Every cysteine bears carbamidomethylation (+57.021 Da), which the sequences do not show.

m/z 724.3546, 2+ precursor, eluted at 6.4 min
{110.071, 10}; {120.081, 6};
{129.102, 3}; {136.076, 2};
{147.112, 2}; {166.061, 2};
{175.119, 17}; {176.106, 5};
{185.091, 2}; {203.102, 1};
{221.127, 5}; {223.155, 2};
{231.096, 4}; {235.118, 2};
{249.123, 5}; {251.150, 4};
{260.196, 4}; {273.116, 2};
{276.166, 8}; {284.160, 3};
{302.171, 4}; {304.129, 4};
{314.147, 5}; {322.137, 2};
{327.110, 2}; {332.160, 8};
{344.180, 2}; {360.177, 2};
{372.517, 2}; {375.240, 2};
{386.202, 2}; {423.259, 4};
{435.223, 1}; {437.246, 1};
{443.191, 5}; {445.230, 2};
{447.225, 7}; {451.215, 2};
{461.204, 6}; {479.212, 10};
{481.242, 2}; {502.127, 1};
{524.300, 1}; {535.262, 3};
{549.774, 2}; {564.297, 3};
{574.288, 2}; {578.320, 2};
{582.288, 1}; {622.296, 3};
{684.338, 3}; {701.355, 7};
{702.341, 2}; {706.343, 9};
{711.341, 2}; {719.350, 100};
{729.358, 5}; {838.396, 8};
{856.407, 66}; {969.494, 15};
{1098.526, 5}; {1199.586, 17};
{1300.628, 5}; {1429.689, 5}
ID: FTTEIHPSCVTR
Reliability: 99%
Modified residues: only the fixed ones; Calculated mass: 1446.6925 Da; Mass error: +1.4 ppm; Explained intensity: 78%; Cleavages seen: 11 of 11; Order taken from the database: none
Explained peaks: 110.071 immonium H | 120.081 immonium F | 175.119 y1 | 185.091 int. PS | 203.102 int. TT | 221.127 a2 | 223.155 int. IH-CO | 231.096 int. TE | 235.118 int. HP | 249.123 b2 | 251.150 int. IH | 276.166 y2 | 332.160 b3-H2O | 344.180 int. TEI | 360.177 y6 2+ | 375.240 y3 | 445.230 int. TTEI | 451.215 a4 | 461.204 b4-H2O | 479.212 b4 | 481.242 int. TEIH | 535.262 y4 | 549.774 y9 2+ | 574.288 b5-H2O | 622.296 y5 | 711.341 b6-H2O | 719.350 y6 | 729.358 b6 | 838.396 y7-H2O | 856.407 y7 | 969.494 y8 | 1098.526 y9 | 1199.586 y10 | 1300.628 y11

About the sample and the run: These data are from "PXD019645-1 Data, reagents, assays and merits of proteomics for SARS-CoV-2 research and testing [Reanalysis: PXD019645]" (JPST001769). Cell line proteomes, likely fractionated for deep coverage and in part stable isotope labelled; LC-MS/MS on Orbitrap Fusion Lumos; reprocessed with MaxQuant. The protease here was trypsin. Acquisition instrument: Orbitrap Fusion Lumos.